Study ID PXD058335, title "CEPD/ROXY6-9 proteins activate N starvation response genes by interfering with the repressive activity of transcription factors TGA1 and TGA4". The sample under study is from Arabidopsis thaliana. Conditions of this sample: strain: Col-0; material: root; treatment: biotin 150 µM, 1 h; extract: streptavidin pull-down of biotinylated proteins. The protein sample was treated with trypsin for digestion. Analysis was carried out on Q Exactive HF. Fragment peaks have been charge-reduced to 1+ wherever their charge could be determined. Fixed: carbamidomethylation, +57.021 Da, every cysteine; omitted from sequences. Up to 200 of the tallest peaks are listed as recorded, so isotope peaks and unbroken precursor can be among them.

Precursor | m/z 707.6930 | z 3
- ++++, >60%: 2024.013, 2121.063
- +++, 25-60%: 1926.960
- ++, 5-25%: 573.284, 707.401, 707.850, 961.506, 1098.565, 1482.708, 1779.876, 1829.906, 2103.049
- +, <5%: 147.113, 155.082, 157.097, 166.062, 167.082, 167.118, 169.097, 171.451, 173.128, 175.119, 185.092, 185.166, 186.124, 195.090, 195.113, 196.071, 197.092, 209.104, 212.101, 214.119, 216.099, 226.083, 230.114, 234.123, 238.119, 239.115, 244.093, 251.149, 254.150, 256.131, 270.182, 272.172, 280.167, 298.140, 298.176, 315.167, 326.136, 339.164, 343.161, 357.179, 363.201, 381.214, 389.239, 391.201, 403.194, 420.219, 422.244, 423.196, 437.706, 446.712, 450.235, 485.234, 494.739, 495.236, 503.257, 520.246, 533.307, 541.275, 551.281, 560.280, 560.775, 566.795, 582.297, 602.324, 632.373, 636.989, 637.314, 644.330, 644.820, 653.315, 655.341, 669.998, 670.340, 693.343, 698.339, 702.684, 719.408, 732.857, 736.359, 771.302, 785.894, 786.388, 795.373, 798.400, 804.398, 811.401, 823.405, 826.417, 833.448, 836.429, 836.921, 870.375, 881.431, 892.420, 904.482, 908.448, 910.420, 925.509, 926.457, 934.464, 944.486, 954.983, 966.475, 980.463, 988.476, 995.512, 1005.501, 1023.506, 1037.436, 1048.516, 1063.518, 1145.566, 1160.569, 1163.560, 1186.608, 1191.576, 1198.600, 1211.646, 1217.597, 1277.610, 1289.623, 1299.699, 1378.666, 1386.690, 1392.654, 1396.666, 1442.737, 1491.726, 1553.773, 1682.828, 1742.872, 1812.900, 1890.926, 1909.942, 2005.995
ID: PPPSATQGSSIHGANSVLGSTR, very high
Modifications: none | Molecular formula: C88H145N29O32 | Matched intensity: 72% | Bonds covered: 20 of 21 | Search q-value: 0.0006 | Measured neutral mass: 2120.057 Da | Specificity: one end was not made by the enzyme | Residues whose order the peaks leave open: S20-T21
Fragment ions:
157.097 internal PS-CO
167.082 internal PS-H2O
167.118 a2+
175.119 y1+
185.092 internal PS
195.113 b2+
212.101 internal TQ-H2O
230.114 internal TQ
238.119 internal PSA-H2O
251.149 internal IH
256.131 internal PSA
270.182 internal VLG
357.179 internal PSAT
363.201 y3+
403.194 y4-NH3+
420.219 y4+
450.235 b5+
485.234 internal PSATQ
533.307 y5+
541.275 y11-NH3++
551.281 b6+
632.373 y6+
644.820 b14++
719.408 y7+
736.359 b8+
785.894 y16++
823.405 b9+
833.448 y8+
836.429 y17++
892.420 b10-H2O+
904.482 y9+
910.420 b10+
944.486 y10-NH3+
954.983 y20-H2O++
961.506 y10+
995.512 a11+
1005.501 b11-H2O+
1023.506 b11+
1098.565 y11+
1160.569 b12+
1211.646 y12+
1217.597 b13+
1442.737 y15+
1553.773 y16-NH3+
1742.872 y18+
1812.900 y19-NH3+
1829.906 y19+
1909.942 y20-NH3+
1926.960 y20+
2005.995 y21-H2O+
2024.013 y21+
2121.063 precursor+